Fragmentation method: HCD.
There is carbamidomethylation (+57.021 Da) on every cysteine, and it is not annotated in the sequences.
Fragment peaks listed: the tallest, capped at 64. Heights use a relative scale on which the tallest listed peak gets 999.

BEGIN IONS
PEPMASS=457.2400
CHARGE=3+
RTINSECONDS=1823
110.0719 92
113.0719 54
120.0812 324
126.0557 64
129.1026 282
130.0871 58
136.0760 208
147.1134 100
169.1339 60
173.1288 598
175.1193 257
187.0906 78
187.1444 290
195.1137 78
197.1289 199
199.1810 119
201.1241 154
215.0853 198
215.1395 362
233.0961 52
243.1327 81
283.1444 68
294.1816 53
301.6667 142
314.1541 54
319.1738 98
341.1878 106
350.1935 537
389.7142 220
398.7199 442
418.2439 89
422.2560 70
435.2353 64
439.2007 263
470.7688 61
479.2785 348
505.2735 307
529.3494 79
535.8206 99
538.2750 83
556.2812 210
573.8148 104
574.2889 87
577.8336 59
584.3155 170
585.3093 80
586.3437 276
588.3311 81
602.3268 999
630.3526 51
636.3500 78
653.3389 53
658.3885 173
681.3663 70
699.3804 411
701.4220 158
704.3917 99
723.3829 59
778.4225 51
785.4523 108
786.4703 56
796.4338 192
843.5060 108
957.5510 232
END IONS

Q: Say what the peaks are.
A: 175.1193 y1; 319.1738 y3; 418.2439 y4; 505.2735 y5; 602.3268 y6; 301.6667 y6++; 699.3804 y7; 350.1935 y7++; 796.4338 y8; 398.7199 y8++; 243.1327 b2; 574.2889 b5; 584.3155 y6-H2O; 681.3663 y7-H2O; 341.1878 y7-H2O++; 778.4225 y8-H2O; 389.7142 y8-H2O++; 556.2812 b5-H2O; 653.3389 b6-H2O; 215.1395 a2; 169.1339 int VP-CO; 173.1288 int TV-CO; 195.1137 int PP; 197.1289 int VP; 201.1241 int TV; 215.0853 int MT-H2O; 233.0961 int MT; 294.1816 int VPP

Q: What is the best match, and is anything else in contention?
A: EIMTVPPPSVSGR
Assignment confidence: 90%
Close rivals: n/a

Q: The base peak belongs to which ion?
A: m/z 602.3268 is due to y6, that is, the last 6 residues (PSVSGR), charge 1+.

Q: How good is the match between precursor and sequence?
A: Expected m/z 457.2430; deviation -6.5 ppm.